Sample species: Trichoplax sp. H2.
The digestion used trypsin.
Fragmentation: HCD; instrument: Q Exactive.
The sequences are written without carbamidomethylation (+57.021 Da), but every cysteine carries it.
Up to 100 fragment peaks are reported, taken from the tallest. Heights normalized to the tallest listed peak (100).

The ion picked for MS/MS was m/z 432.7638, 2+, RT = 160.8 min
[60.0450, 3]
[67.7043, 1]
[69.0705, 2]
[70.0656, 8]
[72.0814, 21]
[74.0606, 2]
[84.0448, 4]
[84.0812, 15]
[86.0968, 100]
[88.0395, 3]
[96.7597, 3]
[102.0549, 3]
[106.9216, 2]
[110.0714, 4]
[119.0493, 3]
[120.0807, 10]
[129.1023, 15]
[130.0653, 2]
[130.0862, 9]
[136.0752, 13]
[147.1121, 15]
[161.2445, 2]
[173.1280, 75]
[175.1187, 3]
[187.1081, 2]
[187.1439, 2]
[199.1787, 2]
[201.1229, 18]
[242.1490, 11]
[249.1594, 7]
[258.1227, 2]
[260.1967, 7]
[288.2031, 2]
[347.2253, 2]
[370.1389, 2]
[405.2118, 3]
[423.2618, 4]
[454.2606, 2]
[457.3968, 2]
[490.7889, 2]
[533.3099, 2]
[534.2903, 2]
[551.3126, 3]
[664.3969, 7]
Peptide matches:
1. SLIQYIK, 0.98
Molecular formula: C41H69N9O11; Monoisotopic mass: 863.5117 Da; Bonds covered: 5 of 6; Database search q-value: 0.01
Labelled peaks: a1 60.0450, immonium Q-NH3 84.0448, immonium K-NH3 84.0812, immonium L/I 86.0968, y1-H2O 129.1023, y1-NH3 130.0862, immonium Y 136.0752, y1 147.1121, a2 173.1280, b2 201.1229, int. IQ 242.1490, y2 260.1967, int. IQY 405.2118, y3 423.2618, y4-H2O 533.3099, y4-NH3 534.2903, y4 551.3126, y5 664.3969